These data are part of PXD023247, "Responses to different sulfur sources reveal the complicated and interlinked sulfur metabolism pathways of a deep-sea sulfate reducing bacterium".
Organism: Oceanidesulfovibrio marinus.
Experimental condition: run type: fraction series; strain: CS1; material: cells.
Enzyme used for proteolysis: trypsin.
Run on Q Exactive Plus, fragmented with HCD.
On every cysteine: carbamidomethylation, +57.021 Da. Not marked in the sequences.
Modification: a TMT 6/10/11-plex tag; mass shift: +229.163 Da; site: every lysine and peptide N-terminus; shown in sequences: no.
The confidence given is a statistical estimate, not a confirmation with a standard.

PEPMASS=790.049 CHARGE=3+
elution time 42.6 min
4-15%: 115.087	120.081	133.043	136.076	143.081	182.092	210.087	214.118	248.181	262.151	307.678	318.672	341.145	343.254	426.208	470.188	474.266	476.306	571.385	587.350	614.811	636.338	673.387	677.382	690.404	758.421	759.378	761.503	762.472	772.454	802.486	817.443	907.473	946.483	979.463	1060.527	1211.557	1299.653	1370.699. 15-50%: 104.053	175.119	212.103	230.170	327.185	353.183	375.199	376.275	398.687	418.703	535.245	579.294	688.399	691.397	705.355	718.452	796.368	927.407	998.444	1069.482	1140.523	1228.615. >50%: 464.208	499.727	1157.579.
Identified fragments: 175.119 [y(1)], 375.199 [y(3)], 474.266 [y(4)], 587.350 [y(5)], 688.399 [y(6)], 817.443 [y(7)], 946.483 [y(8)], 1060.527 [y(9)], 1157.579 [y(10)], 579.294 [y(10)^2+], 1228.615 [y(11)], 614.811 [y(11)^2+], 1299.653 [y(12)], 1370.699 [y(13)], 476.306 [b(2)], 636.338 [b(3)], 796.368 [b(4)], 927.407 [b(5)], 998.444 [b(6)], 1069.482 [b(7)], 1140.523 [b(8)], 1211.557 [b(9)], 115.087 [int(AA-CO)], 143.081 [int(AA)], 212.103 [int(PN)], 214.118 [int(AAA)], 341.145 [int(PNE)], 470.188 [int(PNEE)], 104.053 [imm M], 120.081 [imm F], 133.043 [imm C(cam)], 230.170 [tag ion]
Proposed peptide: FVCCMAAAAPNEETLVAER (99%)
Formula: C97[13C]4H163N26[15N]O32S3
Calculated monoisotopic mass: 2367.1224 Da
Explained intensity: 51%
Cleavages seen: 16 of 18
Measured neutral mass: 2367.125 Da
Residues whose order the peaks leave open: F1-V2, A17-E18